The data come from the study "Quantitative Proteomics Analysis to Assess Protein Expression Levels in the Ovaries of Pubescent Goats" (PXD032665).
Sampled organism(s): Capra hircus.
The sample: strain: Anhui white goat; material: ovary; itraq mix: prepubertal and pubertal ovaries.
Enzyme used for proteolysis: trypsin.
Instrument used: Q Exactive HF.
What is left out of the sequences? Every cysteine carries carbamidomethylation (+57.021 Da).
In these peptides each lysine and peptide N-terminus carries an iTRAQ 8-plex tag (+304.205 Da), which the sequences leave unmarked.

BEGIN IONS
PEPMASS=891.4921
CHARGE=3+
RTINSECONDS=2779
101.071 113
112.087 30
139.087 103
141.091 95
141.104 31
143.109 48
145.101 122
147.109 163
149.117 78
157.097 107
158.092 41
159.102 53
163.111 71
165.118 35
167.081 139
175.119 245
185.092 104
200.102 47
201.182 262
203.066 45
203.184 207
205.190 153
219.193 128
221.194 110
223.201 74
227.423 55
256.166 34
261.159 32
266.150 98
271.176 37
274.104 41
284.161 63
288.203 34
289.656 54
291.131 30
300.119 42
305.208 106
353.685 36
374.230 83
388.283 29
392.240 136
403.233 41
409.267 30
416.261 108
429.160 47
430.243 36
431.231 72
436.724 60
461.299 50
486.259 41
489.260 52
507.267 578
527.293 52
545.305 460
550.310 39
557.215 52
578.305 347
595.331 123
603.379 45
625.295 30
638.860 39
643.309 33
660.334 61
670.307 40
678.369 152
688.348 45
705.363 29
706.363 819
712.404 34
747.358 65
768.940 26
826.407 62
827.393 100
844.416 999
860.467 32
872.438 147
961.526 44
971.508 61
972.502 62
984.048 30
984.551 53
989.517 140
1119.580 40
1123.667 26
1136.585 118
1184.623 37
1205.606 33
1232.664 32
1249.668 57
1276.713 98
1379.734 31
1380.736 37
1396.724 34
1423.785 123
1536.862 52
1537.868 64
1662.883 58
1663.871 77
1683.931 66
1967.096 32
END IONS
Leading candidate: SDAQPSVFLFKPSDEQLR (probable, 90%)
Mods: only the fixed ones
Monoisotopic mass: 2671.4431 Da
Share of listed intensity explained: 70%
Cleavages seen: 15 of 17
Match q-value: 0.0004
Source protein: Ig-like domain-containing protein (A0A8C2NQS3)
Position in protein: 118-135
Organism: Capra hircus
Order not shown by the fragments: P5-V7
Annotation:
| m/z | ion |
|---|---|
| 844.416 | y7 |
| 706.363 | b4 |
| 507.267 | b2 |
| 545.305 | y4 |
| 578.305 | b3 |
| 175.119 | y1 |
| 678.369 | a4 |
| 872.438 | b6-H2O |
| 989.517 | b7 |
| 167.081 | int. PS-H2O |
| 392.240 | b1 |
| 1423.785 | y9 |
| 1136.585 | b8 |
| 101.071 | imm. Q |
| 416.261 | y3 |
| 157.097 | int. PS-CO |
| 185.092 | int. PS |
| 827.393 | y7-NH3 |
| 1276.713 | y8 |
| 266.150 | int. PSV-H2O |
| 431.231 | int. PSVF |
| 1683.931 | y11 |
| 747.358 | y6 |
| 1537.868 | y10 isotope |
| 284.161 | int. PSV |
| 826.407 | y7-H2O |
| 972.502 | b7-NH3 |
| 971.508 | b7-H2O |
| 660.334 | y5 |
| 1249.668 | b9 |
| 984.551 | y14++ isotope |
| 1536.862 | y10 |
| 489.260 | b2-H2O |
| 527.293 | y4-H2O |
| 557.215 | int. PSDEQ |
| 200.102 | int. AQ |
| 429.160 | int. PSDE |
| 688.348 | b4-H2O |
| 203.066 | int. SD |
| 961.526 | a7 |
| 300.119 | int. PSD |
| 158.092 | y1-NH3 |
| 670.307 | int. PSDEQL |
| 1119.580 | b8-NH3 |
| 638.860 | y8++ |
| 550.310 | a3 |
| 1184.623 | b16-NH3++ |
| 271.176 | y2-NH3 |
| 1380.736 | b10-NH3 isotope |
| 1396.724 | b10 |
| 712.404 | y9++ |
| 288.203 | y2 |
| 643.309 | y5-NH3 |
| 261.159 | int. FL |
| 1232.664 | b9-NH3 |
| 1967.096 | y14 |
| 1379.734 | b10-NH3 |
| 112.087 | imm. R-NH3 |
| 984.048 | y14++ |
| 768.940 | y10++ |